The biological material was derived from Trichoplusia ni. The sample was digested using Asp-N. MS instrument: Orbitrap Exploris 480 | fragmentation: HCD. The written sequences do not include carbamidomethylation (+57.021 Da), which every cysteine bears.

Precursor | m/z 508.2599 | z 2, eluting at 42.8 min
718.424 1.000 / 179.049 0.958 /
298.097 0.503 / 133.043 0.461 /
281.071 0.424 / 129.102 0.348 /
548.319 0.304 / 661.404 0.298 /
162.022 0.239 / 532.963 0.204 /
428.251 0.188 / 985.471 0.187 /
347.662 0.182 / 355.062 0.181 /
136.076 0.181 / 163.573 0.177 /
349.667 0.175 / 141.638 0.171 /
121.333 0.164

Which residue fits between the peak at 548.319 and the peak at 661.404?
The difference is 113.085, which corresponds to leucine or isoleucine (L/I), residue mass 113.084.

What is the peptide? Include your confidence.
1. CHGIYPLR: almost certain, 99%

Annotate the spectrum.
133.043 [a(1)], 136.076 [immonium Y], 298.097 [b(2)], 548.319 [y(4)], 661.404 [y(5)], 718.424 [y(6)]

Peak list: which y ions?
y4, y5 and y6.

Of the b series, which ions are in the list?
b2.

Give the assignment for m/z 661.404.
The ion observed at m/z 661.404 is y(5). It represents the last 5 residues (IYPLR), charge 1+.

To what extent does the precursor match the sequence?
Taking 508.2607 as the calculated m/z, the error equals -1.6 ppm.